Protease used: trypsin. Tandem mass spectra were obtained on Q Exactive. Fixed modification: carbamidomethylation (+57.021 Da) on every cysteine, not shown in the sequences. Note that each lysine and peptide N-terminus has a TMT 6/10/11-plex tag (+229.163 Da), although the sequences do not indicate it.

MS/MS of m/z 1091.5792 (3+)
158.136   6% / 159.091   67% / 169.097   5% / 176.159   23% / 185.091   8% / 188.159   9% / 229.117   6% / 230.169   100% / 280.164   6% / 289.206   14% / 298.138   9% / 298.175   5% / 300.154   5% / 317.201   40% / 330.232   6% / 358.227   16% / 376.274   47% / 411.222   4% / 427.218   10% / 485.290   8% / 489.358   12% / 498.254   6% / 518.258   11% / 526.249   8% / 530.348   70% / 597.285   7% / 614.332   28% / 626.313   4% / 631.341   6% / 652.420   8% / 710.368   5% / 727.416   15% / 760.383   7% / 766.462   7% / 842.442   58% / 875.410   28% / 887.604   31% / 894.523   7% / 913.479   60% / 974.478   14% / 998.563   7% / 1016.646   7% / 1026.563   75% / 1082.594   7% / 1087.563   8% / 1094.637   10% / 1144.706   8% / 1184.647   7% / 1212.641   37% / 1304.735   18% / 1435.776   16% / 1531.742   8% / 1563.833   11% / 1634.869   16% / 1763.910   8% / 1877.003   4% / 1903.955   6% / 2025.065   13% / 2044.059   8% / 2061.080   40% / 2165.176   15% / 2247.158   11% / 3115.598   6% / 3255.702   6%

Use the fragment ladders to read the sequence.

Since the precursor at m/z 1091.5792 has charge 3+, its neutral mass is 3271.716 Da.

The y ions, taken from the C-terminus, build up from water plus a proton (19.018):
y1 376.274: +357.256 = K(+229.16)
y3 530.348: +154.074 = a mass that would fit G + P
y4 887.604: +357.256 = K(+229.16)
y5 1016.646: +129.042 = E
y6 1144.706: +128.060 = Q
y7 1304.735: +160.029 = C(+57.02)
y8 1435.776: +131.041 = M
y9 1563.833: +128.057 = Q
y10 1634.869: +71.036 = A
y11 1763.910: +129.041 = E
y12 1877.003: +113.093 = L/I
y14 2061.080: +184.077 = a mass that would fit P + S
y15 2247.158: +186.078 = W
From the last y ion up to MH+: 1025.57 = an unresolved gap

b series, N-terminal residue first, counted from a proton (1.007):
b1 317.201: +316.194 = S with the terminal +229.16
b3 485.290: +168.089 = a mass that would fit A + P
b4 614.332: +129.042 = E
b5 727.416: +113.084 = L/I
b6 842.442: +115.026 = D
b7 913.479: +71.037 = A
b8 1026.563: +113.084 = L/I
b9 1212.641: +186.078 = W

Reading, N- to C-terminus: S(168.089 Da)ELDALW(184.077 Da)LEAQMCQEK(154.074 Da)K (unresolved stretches are given as masses). L = Leu or Ile.

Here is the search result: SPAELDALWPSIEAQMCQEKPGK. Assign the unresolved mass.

Gap 168.089 -> PA (168.090)
Gap 184.077 -> PS (184.085)
Gap 154.074 -> PG (154.074)
The peptide's calculated mass is 3271.719 Da.

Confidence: high, 99%
Fragment annotation: 230.169 (cleaved tag); 1026.563 (b8+); 530.348 (y3+); 159.091 (immonium W); 913.479 (b7+); 842.442 (b6+); 376.274 (y1+); 317.201 (b1+); 2061.080 (y14+); 1212.641 (b9+); 887.604 (y4+); 614.332 (b4+); 1304.735 (y7+); 1435.776 (y8+); 1634.869 (y10+); 727.416 (b5+); 289.206 (a1+); 2247.158 (y15+); 1563.833 (y9+); 427.218 (int PSIE); 298.138 (int PAE); 1763.910 (y11+); 526.249 (int PAELD); 185.091 (int PS); 485.290 (b3+); 1144.706 (y6+); 2044.059 (y14-NH3+); 1184.647 (a9+); 998.563 (a8+); 1016.646 (y5+); 597.285 (int PAELDA); 280.164 (int PSI-H2O); 229.117 (int LD); 498.254 (int PSIEA); 300.154 (int LDA); 298.175 (int PSI); 169.097 (int PA); 626.313 (int PSIEAQ); 411.222 (int PAEL); 1877.003 (y12+)